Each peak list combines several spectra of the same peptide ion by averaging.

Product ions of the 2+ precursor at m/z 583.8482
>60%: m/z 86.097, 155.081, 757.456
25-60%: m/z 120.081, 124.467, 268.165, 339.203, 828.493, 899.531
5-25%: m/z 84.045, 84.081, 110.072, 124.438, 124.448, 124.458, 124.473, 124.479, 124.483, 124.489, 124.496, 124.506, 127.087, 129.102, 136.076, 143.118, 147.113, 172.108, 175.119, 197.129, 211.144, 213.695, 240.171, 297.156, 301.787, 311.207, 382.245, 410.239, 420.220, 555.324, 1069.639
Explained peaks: {"757.46": "y7", "155.08": "b2", "86.10": "imm. L/I", "268.17": "b3", "899.53": "y9", "339.20": "b4", "828.49": "y8", "382.25": "a5", "311.21": "a4", "410.24": "b5", "240.17": "a3", "175.12": "y1", "1069.64": "y11", "127.09": "a2", "211.14": "int(PI)", "420.22": "y4"}
Match: PGIAAPII[Methyl]GTSR
Match probability: 0.99
Chemical formula: C52H91N15O15 | Explained intensity: 63% | Backbone bonds with an ion: 7 of 11 | From protein: 1-deoxyxylulose-5-phosphate synthase YajO (yajO, P77735) | Stretches of unproven order: P6-I8, G9-S11

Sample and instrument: The sample was prepared from Escherichia coli. Fragmentation = HCD.